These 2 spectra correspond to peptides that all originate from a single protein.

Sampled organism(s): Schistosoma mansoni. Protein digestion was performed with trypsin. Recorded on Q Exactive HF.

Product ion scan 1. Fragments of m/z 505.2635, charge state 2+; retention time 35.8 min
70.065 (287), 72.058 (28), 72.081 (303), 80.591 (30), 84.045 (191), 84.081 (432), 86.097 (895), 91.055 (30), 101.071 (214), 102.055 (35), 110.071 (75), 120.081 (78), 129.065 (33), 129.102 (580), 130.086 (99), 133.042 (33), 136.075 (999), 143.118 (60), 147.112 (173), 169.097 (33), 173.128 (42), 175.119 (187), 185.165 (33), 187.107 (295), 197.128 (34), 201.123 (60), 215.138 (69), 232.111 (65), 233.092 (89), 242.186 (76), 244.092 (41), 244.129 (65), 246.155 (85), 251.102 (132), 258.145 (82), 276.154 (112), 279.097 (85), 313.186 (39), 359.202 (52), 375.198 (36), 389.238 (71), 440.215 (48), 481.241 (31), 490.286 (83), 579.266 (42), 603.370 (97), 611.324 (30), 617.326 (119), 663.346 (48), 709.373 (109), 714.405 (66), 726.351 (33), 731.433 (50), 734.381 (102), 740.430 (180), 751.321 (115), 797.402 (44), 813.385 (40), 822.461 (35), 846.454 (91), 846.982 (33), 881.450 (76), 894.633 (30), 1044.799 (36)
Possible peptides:
  YDQLTIEK [99%]
Annotation: 84.05 Imm-E-H2O, 84.08 Imm-K-NH3, 86.10 Imm-L/I, 101.07 Imm-Q, 102.06 Imm-E, 129.10 y(1)-H2O+, 130.09 y(1)-NH3+, 136.08 Imm-Y, 147.11 y(1)+, 251.10 a(2)+, 258.15 y(2)-H2O+, 276.15 y(2)+, 279.10 b(2)+, 389.24 y(3)+, 490.29 y(4)+, 603.37 y(5)+, 714.41 y(6)-NH3+, 731.43 y(6)+, 846.45 y(7)+

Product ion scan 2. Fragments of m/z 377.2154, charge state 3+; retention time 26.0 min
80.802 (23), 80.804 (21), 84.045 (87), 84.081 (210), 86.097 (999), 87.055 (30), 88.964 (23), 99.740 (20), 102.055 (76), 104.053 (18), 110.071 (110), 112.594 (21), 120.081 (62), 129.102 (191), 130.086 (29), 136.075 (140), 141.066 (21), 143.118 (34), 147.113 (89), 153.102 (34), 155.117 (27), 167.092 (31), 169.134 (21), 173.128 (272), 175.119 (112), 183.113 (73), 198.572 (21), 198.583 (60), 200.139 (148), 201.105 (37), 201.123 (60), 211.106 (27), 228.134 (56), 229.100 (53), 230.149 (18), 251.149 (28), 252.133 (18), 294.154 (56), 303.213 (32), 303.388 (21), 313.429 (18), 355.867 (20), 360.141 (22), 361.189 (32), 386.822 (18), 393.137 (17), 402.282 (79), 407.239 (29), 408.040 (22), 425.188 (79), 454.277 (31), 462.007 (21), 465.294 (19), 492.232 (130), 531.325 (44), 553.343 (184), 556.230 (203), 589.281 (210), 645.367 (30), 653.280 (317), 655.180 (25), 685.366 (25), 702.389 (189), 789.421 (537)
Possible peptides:
  INLSGNEVKR [99%]
Annotation: 84.05 Imm-E-H2O, 84.08 Imm-K-NH3, 86.10 Imm-L/I, 87.06 Imm-N, 102.06 Imm-E, 175.12 y(1)+, 200.14 a(2)+, 211.11 b(2)-NH3+, 228.13 b(2)+, 303.21 y(2)+, 402.28 y(3)+, 531.33 y(4)+, 645.37 y(5)+, 685.37 y(6)-NH3+, 702.39 y(6)+, 789.42 y(7)+

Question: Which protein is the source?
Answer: phosphoinositide 5-phosphatase (A0A5K4F882).

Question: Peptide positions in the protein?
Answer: INLSGNEVKR (775-784), YDQLTIEK (797-804).

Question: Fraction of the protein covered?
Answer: 18/1357 residues (1%).